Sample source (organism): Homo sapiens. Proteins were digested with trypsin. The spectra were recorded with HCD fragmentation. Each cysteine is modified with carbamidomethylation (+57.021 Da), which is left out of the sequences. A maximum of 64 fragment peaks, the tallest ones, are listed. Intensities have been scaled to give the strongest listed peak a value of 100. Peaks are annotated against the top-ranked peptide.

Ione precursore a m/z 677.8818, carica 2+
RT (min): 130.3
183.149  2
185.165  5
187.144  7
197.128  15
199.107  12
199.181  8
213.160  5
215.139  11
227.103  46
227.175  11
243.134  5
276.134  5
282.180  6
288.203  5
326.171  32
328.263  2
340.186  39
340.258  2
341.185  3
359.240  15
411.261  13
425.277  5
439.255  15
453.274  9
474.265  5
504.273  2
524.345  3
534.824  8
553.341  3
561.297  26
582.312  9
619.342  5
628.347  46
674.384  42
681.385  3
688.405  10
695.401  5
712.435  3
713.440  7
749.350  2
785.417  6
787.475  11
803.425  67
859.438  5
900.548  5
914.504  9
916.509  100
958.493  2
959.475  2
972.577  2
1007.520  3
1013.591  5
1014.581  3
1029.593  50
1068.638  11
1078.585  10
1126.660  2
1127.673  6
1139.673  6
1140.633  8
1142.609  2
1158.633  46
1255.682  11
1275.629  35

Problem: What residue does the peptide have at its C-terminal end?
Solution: Arginine (R).

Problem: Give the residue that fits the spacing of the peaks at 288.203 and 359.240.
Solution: The gap amounts to 71.037; the matching residue is alanine (A) at residue mass 71.037.

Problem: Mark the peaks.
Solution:
ion	m/z
y2 +LR	288.20
y3 +A	359.24
y4 +D	474.27
y5 +S	561.30
y6 +L	674.38
y7 +Q[+0.9840]	803.43
y8 +L	916.51
y9 +I	1029.59
y10 +E	1158.63
y11 +P	1255.68
y11²⁺	628.35
b2 +VP	197.13
b3 +E	326.17
b4 +I	439.26
b6 +LQ[+0.9840]	681.39
y7-H2O	785.42
y10-H2O	1140.63
y11-H2O²⁺	619.34
a4	411.26
internal-PE-CO	199.11
internal-IL-CO	199.18
internal-EI-CO	215.14
internal-PE	227.10
internal-IL	227.18
internal-EI	243.13
internal-PEI	340.19
internal-PEIL	453.27
internal-PEILQ[+0.9840]	582.31
internal-PEILQ[+0.9840]L	695.40

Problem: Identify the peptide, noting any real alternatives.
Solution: VPEILQ[+0.9840]LSDALR, 99%

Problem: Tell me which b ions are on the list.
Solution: b2, b3, b4 and b6.

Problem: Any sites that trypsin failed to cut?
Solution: None.

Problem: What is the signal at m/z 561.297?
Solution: m/z: 561.297 | Ion: y5 | Description: the last 5 residues (SDALR), charge 1+

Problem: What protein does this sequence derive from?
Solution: Cysteine--tRNA ligase, cytoplasmic (CARS1, P49589), residues 607 to 618.